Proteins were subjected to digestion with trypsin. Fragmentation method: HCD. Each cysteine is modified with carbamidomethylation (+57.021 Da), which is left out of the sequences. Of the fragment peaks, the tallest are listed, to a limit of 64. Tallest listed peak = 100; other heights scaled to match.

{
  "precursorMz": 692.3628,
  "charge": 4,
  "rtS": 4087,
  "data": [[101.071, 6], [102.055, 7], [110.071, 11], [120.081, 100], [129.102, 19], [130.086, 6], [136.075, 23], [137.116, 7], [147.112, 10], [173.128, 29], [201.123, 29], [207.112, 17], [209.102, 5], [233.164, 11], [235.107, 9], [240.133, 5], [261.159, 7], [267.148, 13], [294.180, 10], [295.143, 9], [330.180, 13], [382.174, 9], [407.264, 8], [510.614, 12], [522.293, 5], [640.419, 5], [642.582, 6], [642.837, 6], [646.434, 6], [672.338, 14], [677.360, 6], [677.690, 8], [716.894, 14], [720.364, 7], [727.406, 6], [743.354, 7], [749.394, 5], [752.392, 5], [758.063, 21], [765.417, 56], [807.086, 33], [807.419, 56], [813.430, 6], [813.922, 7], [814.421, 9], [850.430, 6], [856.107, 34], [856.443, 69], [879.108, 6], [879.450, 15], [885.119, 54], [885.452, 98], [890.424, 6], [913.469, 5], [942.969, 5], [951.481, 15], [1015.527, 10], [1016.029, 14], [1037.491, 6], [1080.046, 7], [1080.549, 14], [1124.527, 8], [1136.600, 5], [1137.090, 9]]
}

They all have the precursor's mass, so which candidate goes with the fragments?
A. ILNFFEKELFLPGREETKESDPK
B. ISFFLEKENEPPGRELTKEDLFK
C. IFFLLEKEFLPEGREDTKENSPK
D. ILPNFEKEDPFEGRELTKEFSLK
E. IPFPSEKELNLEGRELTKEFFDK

B; ISFFLEKENEPPGRELTKEDLFK. Count the b and y ions that match: 2 for A, 18 for B, 4 for C, 4 for D and 3 for E.

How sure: 99%
Fragment assignments: 102.055 (E immonium), 120.081 (F immonium), 129.102 (y1-H2O+), 130.086 (y1-NH3+), 147.112 (y1+), 173.128 (a2+), 201.123 (b2+), 207.112 (internal-SF-CO), 233.164 (internal-FL-CO), 235.107 (internal-SF), 261.159 (internal-FL), 267.148 (internal-FF-CO), 294.180 (y2+), 295.143 (internal-FF), 330.180 (b3-H2O+), 382.174 (internal-SFF), 407.264 (y3+), 510.614 (y13+++), 522.293 (y4+), 677.360 (y17+++), 677.690 (y17+++ isotope), 716.894 (y12++), 720.364 (y18+++), 758.063 (y19+++), 765.417 (y13++), 807.086 (y20+++), 807.419 (y20+++ isotope), 813.922 (b14-H2O++), 814.421 (b14-H2O++ isotope), 856.107 (y21+++), 856.443 (y21+++ isotope), 885.119 (y22+++), 885.452 (y22+++ isotope), 942.969 (y16-NH3++), 951.481 (y16++), 1015.527 (y17++), 1016.029 (y17++ isotope), 1080.046 (y18++), 1080.549 (y18++ isotope), 1136.600 (y19++)